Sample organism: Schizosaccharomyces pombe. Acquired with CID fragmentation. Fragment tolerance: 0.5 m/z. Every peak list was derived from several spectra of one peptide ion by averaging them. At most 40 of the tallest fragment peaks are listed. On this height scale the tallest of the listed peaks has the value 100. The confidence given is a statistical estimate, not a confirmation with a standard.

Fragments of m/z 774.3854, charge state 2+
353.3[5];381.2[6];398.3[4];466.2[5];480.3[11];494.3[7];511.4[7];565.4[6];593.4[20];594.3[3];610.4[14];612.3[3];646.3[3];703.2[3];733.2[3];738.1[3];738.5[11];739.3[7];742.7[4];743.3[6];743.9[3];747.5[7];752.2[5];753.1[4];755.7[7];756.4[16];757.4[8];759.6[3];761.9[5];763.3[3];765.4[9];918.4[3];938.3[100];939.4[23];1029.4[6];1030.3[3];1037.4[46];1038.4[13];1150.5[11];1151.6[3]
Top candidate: IGNLIVPNDNYC[Carbamidomethyl]R
Confidence: 90%
Calculated mass: 1546.7562 Da
Matched intensity: 68%
From protein: Probable deoxyhypusine synthase (SPBC1271.04c, O94337)
Residues: 157-169
Labelled peaks:
381.2 b4-NH3+
398.3 b4+
480.3 y3-H2O+
494.3 b5-NH3+
511.4 b5+
593.4 b6-NH3+
610.4 b6+
612.3 y4+
765.4 precursor-H2O++
918.4 b9-H2O+
938.3 y7+
939.4 y7+ iso1
1037.4 y8+
1038.4 y8+ iso1
1150.5 y9+
1151.6 y9+ iso1